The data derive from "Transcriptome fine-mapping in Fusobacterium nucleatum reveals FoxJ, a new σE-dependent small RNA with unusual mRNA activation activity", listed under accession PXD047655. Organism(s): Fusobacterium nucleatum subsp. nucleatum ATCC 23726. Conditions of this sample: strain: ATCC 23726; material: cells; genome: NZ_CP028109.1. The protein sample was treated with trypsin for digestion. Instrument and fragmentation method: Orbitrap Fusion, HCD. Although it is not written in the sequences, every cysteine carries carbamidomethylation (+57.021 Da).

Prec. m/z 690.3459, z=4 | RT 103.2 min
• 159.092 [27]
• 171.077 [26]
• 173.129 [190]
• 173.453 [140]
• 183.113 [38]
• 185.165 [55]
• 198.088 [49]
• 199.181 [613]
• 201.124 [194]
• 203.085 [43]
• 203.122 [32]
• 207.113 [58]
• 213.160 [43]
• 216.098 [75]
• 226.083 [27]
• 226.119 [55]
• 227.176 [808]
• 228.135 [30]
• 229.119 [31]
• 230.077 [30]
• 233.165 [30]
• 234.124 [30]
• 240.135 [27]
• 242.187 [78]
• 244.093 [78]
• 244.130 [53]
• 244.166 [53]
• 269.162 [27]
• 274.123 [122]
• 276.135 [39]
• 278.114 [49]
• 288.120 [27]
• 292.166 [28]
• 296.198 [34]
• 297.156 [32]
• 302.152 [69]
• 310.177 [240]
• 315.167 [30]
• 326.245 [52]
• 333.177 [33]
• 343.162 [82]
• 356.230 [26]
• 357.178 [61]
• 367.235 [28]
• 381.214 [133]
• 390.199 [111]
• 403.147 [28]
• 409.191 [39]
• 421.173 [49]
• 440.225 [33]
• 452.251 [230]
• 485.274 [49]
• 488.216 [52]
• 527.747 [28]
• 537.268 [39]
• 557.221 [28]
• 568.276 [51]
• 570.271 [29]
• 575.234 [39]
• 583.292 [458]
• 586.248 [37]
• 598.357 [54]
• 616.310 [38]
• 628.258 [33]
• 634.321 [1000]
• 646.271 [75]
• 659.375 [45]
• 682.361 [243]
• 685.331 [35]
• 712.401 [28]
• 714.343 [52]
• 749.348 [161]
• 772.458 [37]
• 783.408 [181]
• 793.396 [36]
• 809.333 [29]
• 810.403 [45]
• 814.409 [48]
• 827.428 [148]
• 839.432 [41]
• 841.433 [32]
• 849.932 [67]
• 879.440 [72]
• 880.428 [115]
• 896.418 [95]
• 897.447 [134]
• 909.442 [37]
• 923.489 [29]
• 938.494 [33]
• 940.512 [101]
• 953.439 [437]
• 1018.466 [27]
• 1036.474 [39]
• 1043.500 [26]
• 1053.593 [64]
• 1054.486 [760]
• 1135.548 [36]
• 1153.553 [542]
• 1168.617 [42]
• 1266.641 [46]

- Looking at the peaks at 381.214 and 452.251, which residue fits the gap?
  The spacing of 71.037 matches alanine (A), whose residue mass is 71.037.

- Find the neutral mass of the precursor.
  2757.354 Da, found by subtracting 1.00728 from the m/z and multiplying the difference by 4.

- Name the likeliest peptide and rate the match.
  IKNELNDLIDKDSEAYNTVMAAYK (prob. 0.99)

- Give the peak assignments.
  b2 242.187; internal-MAA 274.123; internal-SEA 288.120; y2-H2O 292.166; internal-NTV-H2O 297.156; internal-VMA 302.152; y2 310.177; internal-NTV 315.167; internal-LND 343.162; b3 356.230; internal-NEL 357.178; y3 381.214; internal-DSEA 403.147; y8-H2O 2+ 440.225; y4 452.251; b4 485.274; y5 583.292; b5 598.357; y6 682.361; b6 712.401; y7 783.408; b21 3+ 793.396; b7-NH3 810.403; b14 2+ 814.409; b7 827.428; b15 2+ 849.932; y8-H2O 879.440; y8-NH3 880.428; y8 897.447; b8-NH3 923.489; b8 940.512; b9 1053.593; b10 1168.617
Further peaks fit a co-eluting peptide: ILVTGFDPFGGEK/2 at m/z 690.36, with b2 227.176; b3 326.245; y3 333.177; y4 390.199; y5 537.268; y6 634.321; y7 749.348; y8 896.418; y9 953.439; y10 1054.486; y11 1153.553; y12 1266.641